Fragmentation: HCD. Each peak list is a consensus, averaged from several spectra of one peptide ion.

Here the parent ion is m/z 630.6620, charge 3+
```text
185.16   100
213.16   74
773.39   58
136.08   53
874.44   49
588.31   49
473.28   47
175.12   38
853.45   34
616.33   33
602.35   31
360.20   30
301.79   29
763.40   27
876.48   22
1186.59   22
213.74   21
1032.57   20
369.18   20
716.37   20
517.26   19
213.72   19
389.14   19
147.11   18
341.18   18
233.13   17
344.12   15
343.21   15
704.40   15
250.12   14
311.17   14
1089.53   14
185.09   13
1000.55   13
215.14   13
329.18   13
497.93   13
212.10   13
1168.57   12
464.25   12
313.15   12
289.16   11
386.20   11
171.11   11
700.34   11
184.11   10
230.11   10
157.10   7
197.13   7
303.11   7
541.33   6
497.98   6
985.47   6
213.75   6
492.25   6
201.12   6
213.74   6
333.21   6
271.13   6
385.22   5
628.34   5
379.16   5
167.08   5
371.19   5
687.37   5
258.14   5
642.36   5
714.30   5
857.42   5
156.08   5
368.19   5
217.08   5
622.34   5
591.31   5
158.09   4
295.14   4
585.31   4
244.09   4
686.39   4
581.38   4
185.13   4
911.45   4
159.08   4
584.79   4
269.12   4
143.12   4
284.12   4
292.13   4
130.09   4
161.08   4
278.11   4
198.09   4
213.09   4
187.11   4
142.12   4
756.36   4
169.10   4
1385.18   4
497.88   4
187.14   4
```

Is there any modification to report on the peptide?
None.

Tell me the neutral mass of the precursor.
1888.964 Da, where the mass equals 3 times (m/z − 1.00728).

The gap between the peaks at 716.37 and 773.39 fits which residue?
Taking the difference yields 57.02, in agreement with glycine (G), residue mass 57.02.

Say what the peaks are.
imm Y 136.08 | PS-CO internal 157.10 | y1-NH3 158.09 | TG internal 159.08 | PS-H2O internal 167.08 | y1 175.12 | PS internal 185.09 | LA internal 185.13 | a2 185.16 | LT-CO internal 187.14 | LT-H2O internal 197.13 | QT-H2O internal 212.10 | b2 213.16 | LT internal 215.14 | QT internal 230.11 | QD internal 244.09 | NY-CO internal 250.12 | NY internal 278.11 | y2 289.16 | PSQ-H2O internal 295.14 | LTN-H2O internal 311.17 | PSQ internal 313.15 | LTN internal 329.18 | y3 360.20 | TNY internal 379.16 | y4 473.28 | LTNY internal 492.25 | b5 541.33 | y11-H2O++ 584.79 | y5 588.31 | b6-H2O 686.39 | b6-NH3 687.37 | b6 704.40 | y6 716.37 | y7-NH3 756.36 | y7 773.39 | y8-NH3 857.42 | y8 874.44 | y9-NH3 985.47 | y10 1089.53 | y11-H2O 1168.57 | y11 1186.59

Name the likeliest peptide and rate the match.
VLLTNYPSQTGQDLANR (99%)

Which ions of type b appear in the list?
b2, b5 and b6.

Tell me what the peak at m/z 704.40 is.
The m/z 704.40 peak is b6, meaning the first 6 residues (VLLTNY), charge 1+.

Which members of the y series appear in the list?
y1, y2, y3, y4, y5, y6, y7, y8, y10 and y11.